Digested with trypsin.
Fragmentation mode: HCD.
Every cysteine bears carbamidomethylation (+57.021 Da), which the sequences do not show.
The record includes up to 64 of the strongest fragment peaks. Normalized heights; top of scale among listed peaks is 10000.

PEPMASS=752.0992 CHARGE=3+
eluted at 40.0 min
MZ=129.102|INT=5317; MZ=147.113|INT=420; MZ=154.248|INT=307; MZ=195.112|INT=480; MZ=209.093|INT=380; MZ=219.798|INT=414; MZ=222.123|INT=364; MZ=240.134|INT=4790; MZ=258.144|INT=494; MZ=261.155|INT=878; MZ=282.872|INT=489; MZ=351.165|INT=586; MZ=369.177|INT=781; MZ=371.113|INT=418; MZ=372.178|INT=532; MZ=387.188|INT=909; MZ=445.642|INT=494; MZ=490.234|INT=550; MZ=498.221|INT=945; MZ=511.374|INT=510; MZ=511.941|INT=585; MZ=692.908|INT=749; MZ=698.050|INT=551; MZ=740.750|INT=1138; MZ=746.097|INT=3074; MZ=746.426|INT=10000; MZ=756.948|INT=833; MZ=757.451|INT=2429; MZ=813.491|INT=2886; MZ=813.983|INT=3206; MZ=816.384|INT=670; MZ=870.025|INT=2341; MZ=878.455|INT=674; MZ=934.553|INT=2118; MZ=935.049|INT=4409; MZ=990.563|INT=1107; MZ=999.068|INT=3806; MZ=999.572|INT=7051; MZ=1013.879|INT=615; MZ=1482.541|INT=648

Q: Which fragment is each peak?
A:
129.102,y1-H2O
147.113,y1
195.112,y3^2
240.134,b2-H2O
258.144,b2
261.155,y2
369.177,b3-H2O
372.178,int. EEL
387.188,b3
498.221,b4-H2O
692.908,y12^2
746.097,precursor-H2O^3
746.426,precursor-NH3^3
756.948,y13^2
813.491,y14^2
870.025,y15^2
934.553,y16^2
935.049,y16^2 M+1
990.563,y17-NH3^2
999.068,y17^2
999.572,y17^2 M+1

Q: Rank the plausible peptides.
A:
1. EKEELLQLSIERGKVLQNK 0.99